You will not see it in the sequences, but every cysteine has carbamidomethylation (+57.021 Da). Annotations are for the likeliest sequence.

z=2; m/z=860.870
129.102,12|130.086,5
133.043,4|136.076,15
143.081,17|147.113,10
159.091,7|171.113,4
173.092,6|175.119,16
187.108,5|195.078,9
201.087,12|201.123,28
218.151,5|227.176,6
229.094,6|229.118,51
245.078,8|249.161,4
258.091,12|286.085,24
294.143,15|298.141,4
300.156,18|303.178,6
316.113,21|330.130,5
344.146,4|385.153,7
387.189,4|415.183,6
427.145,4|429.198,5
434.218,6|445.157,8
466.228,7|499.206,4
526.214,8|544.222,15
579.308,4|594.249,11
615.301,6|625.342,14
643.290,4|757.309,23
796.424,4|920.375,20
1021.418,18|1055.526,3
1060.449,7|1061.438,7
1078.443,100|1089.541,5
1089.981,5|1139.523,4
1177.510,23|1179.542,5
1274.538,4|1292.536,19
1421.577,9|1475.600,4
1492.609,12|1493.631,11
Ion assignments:
1021.42,y8
1078.44,y9
1177.51,y10
1292.54,y11
1421.58,y12
1492.61,y13
229.12,b2
300.16,b3
429.20,b4
544.22,b5
643.29,b6
1274.54,y11-H2O
1475.60,y13-NH3
526.21,b5-H2O
201.12,a2
615.30,a6
173.09,internal-EA-CO
201.09,internal-EA
245.08,internal-ED
316.11,internal-AED
330.13,internal-EAE
344.15,internal-EDV
415.18,internal-AEDV
445.16,internal-EAED
133.04,imm C(cam)
136.08,imm Y
Candidates, best first:
1) VEAEDVGVYYCMQGT - 30%
Measured neutral mass: 1719.725 Da

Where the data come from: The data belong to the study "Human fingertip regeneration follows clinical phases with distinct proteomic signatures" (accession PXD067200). The sample material stems from Homo sapiens. Wound fluid proteins separated by gel; gel regions excised, reduced, alkylated, in-gel trypsin digested; retention time peptide standards spiked; nano-LC with trap column, 90 min gradient; Q Exactive HF data-dependent acquisition, label-free. Conditions of this sample: material: wound fluid; clinical group: fingertip amputation wound; treatment: silicone finger cap. Proteolysis: trypsin. Analysis was carried out on Q Exactive HF.